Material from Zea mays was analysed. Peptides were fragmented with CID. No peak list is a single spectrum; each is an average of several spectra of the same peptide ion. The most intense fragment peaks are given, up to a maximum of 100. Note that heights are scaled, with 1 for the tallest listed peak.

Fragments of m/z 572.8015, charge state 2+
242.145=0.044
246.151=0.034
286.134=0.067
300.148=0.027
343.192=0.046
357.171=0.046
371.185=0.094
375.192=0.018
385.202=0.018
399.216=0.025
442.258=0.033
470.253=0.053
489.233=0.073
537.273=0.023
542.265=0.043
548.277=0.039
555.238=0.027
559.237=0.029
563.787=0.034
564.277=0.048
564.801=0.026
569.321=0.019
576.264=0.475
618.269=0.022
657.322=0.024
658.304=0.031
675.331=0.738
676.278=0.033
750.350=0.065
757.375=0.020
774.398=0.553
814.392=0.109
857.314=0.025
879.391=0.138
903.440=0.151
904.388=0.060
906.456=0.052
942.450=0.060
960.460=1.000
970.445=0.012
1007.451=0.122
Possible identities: {"AIGEVVSNEAR": "secure"}
Modified residues: none; Bond coverage: 9 of 10; Order not fixed by the main ion series: A10-R11
Peaks accounted for: y2 246.151, y3 375.192, y4 489.233, y5 576.264, y6 675.331, y7 774.398, y8 903.440, y9 960.460, y10^2 537.273, b3 242.145, b4 371.185, b5 470.253, b6 569.321, y5-NH3 559.237, y6-H2O 657.322, y6-NH3 658.304, y7-NH3 757.375, y9-H2O 942.450, a4 343.192, a5 442.258, p-H2O^2 563.787, p-NH3^2 564.277, internal GEV 286.134, internal IGE 300.148, internal GEVV 385.202, internal IGEV 399.216